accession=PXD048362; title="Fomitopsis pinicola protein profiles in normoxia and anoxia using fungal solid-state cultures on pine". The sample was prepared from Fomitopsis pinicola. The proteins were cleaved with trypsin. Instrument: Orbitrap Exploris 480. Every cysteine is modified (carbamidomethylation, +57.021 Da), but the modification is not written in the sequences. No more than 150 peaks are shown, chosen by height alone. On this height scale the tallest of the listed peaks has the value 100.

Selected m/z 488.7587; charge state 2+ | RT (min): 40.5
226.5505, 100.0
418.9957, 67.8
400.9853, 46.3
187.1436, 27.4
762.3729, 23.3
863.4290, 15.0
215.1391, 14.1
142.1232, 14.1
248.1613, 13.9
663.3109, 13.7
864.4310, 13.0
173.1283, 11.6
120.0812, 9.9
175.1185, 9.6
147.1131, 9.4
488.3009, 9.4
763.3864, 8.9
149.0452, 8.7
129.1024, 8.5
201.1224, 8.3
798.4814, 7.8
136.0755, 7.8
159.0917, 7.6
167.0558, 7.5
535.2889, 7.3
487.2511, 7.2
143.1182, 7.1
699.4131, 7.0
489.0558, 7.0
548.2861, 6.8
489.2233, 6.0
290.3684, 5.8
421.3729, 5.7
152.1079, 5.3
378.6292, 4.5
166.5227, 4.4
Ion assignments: 147.1131 [y1 +K]; 248.1613 [y2 +T]; 548.2861 [y4 +NW]; 663.3109 [y5 +D]; 762.3729 [y6 +V]; 863.4290 [y7 +T]; 215.1391 [b2 +LT]; 129.1024 [y1-H2O]; 187.1436 [a2]; 159.0917 [immonium W]; 864.4310 [y7 13C]
Top candidate: LTVDNWTK [99%]
Chemical formula: C44H69N11O14 | Calculated monoisotopic mass: 975.5025 Da | Backbone bonds with an ion: 6 of 7 | Source protein: beta-glucosidase (FOMPIDRAFT_100966, S8DXL7) | Position in protein: 493-500 | Stretches of unproven order: N5-W6